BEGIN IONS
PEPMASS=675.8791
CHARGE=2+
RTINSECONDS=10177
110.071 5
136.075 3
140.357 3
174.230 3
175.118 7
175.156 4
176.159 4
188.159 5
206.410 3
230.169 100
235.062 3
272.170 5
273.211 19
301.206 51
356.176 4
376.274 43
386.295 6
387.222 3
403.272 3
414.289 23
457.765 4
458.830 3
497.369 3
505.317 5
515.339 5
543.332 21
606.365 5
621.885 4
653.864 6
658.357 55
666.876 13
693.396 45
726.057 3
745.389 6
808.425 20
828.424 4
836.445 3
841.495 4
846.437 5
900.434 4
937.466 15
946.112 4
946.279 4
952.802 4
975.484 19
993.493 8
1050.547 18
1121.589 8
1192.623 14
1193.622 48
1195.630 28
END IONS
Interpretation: [TMT6plex]-AIEDSTEK[TMT6plex]
Probability: 0.99
Not ruled out: nothing close
Modified residues: a TMT 6/10/11-plex tag on the N-terminus and a TMT 6/10/11-plex tag on K8 | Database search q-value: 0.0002 | Measured neutral mass: 1349.744 Da | Order not shown by the fragments: none
Fragment annotation:
230.169,cleaved tag
658.357,b4+
301.206,b1+
693.396,y4+
376.274,y1+
414.289,b2+
543.332,b3+
808.425,y5+
975.484,b7+
273.211,a1+
1050.547,y7+
937.466,y6+
666.876,precursor-H2O++
745.389,b5+
386.295,a2+
846.437,b6+
606.365,y3+
515.339,a3+
505.317,y2+
828.424,b6-H2O+

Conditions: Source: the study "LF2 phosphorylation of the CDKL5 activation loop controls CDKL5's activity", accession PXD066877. The sample was taken from Chlamydomonas reinhardtii. Sample details: method: TMT 6-plex, Q Exactive Plus. Protein digestion was performed with trypsin. The method of fragmentation was HCD.